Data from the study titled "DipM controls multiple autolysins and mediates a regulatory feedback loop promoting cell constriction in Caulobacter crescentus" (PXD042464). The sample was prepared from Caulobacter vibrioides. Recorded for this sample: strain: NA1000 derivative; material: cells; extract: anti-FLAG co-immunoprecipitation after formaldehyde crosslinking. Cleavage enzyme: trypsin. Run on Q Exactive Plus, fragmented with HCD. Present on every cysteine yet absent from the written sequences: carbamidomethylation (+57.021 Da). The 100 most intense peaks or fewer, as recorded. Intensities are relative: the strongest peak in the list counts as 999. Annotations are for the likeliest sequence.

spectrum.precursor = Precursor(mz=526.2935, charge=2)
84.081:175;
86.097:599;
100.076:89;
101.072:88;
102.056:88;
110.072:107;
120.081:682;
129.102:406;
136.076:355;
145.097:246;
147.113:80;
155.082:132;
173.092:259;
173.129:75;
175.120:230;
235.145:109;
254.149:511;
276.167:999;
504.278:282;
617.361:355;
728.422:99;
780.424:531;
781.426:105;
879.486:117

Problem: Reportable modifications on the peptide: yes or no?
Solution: Nope.

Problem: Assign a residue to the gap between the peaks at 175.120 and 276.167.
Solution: Taking the difference yields 101.047, in agreement with threonine (T), residue mass 101.048.

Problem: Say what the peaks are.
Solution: y1 at 175.120; y2 at 276.167; y4 at 504.278; y5 at 617.361; y6 at 780.424; y7 at 879.486; b2 at 173.092; b2-H2O at 155.082; b3-H2O at 254.149; a2 at 145.097; imm(L/I) at 86.097; imm(Y) at 136.076; y6 M+1 at 781.426

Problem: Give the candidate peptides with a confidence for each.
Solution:
1. ATVYILDTR (prob. 99%)

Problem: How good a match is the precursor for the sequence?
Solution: Theory gives m/z 526.2928; the error is then +1.4 ppm.

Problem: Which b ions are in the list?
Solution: b2.

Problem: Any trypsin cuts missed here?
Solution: None present.

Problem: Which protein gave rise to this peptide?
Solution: DUF3576 domain-containing protein (CCNA_03864, A0A0H3CEJ8), residues 115 to 123.